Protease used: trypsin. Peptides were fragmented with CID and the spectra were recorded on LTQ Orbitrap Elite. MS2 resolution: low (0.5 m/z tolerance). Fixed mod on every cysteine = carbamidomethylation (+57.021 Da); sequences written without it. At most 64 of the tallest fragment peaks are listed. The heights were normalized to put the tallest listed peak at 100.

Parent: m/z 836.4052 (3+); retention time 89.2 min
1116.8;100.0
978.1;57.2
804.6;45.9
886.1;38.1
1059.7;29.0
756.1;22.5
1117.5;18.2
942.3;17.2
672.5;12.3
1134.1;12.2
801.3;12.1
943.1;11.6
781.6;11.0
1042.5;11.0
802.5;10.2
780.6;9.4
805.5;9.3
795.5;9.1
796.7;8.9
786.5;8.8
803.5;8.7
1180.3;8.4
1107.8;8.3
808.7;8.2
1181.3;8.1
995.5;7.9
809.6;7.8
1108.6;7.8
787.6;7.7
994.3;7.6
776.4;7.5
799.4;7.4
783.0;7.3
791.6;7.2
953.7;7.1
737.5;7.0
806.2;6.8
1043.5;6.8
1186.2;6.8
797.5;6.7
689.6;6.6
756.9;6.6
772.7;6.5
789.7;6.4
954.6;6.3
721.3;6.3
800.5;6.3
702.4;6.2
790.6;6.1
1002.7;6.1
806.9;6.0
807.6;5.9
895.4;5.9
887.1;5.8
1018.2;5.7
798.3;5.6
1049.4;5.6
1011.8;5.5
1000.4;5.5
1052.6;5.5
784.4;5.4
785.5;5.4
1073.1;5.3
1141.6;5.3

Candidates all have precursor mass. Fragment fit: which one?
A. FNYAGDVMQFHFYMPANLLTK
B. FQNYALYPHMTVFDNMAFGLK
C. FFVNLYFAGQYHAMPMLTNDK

B - FQNYALYPHMTVFDNMAFGLK.

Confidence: very strong
Fragment matches: 1116.8 y19++; 978.1 y17++; 804.6 y14++; 886.1 y15++; 1059.7 y18++; 756.1 y13++; 942.3 y16++; 1042.5 y9; 780.6 y7; 795.5 y14-H2O++; 737.5 b6; 1043.5 y9 iso1; 895.4 y8; 1141.6 y10